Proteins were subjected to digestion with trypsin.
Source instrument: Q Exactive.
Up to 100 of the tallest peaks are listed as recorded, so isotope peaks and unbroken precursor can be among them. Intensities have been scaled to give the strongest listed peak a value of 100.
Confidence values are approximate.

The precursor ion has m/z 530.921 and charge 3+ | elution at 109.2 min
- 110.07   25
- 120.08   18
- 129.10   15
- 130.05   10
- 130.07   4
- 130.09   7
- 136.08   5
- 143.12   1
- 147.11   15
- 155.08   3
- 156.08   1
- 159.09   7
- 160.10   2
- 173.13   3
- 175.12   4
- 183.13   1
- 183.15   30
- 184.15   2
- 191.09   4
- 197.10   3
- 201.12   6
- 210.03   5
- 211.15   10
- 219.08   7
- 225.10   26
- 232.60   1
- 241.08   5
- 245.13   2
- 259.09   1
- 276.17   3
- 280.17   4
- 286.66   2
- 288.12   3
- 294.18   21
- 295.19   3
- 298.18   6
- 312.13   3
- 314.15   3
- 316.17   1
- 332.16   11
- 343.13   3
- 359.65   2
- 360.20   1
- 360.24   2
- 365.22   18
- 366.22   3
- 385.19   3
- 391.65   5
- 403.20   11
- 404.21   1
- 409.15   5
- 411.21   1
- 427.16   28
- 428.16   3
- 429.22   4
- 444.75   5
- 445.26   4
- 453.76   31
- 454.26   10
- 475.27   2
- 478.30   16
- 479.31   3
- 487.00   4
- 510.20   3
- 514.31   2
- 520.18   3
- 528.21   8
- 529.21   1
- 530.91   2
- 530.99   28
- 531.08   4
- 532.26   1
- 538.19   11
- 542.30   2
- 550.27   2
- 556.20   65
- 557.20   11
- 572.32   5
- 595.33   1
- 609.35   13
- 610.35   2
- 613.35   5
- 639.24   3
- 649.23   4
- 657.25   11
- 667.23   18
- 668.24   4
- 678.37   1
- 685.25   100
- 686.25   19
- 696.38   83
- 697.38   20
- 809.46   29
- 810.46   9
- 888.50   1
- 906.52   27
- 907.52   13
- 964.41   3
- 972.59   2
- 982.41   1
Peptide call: HSSDEEPLSMLAFK 0.99
Molecular formula: C69H107N17O24S
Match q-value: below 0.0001
Residues the ladder does not order: H1-S2
Ions assigned: 110.07 -> imm. H, 120.08 -> imm. F, 129.10 -> y1-18, 130.09 -> y1-17, 147.11 -> y1, 173.13 -> internal LS-28, 183.15 -> internal PL-28, 184.15 -> internal PL-28+i, 191.09 -> internal SM-28, 197.10 -> a2, 201.12 -> internal LS, 211.15 -> internal PL, 219.08 -> internal SM, 225.10 -> b2, 241.08 -> internal EE-18, 245.13 -> internal ML, 259.09 -> internal EE, 276.17 -> y2-18, 280.17 -> internal PLS-18, 294.18 -> y2, 295.19 -> y2+i, 298.18 -> internal PLS, 312.13 -> b3, 314.15 -> internal LSM-18, 316.17 -> internal MLA, 332.16 -> internal LSM, 343.13 -> b6^2, 365.22 -> y3, 366.22 -> y3+i, 391.65 -> b7^2, 403.20 -> internal SMLA, 404.21 -> internal SMLA+i, 409.15 -> b4-18, 427.16 -> b4, 428.16 -> b4+i, 429.22 -> internal PLSM, 444.75 -> y8-18^2, 445.26 -> y8-18^2+i, 453.76 -> y8^2, 454.26 -> y8^2+i, 478.30 -> y4, 479.31 -> y4+i, 528.21 -> a5, 529.21 -> a5+i, 538.19 -> b5-18, 542.30 -> internal PLSML, 556.20 -> b5, 557.20 -> b5+i, 609.35 -> y5, 610.35 -> y5+i, 613.35 -> internal PLSMLA, 657.25 -> a6, 667.23 -> b6-18, 668.24 -> b6-18+i, 678.37 -> y6-18, 685.25 -> b6, 686.25 -> b6+i, 696.38 -> y6, 697.38 -> y6+i, 809.46 -> y7, 810.46 -> y7+i, 888.50 -> y8-18, 906.52 -> y8, 907.52 -> y8+i, 964.41 -> b9-18, 982.41 -> b9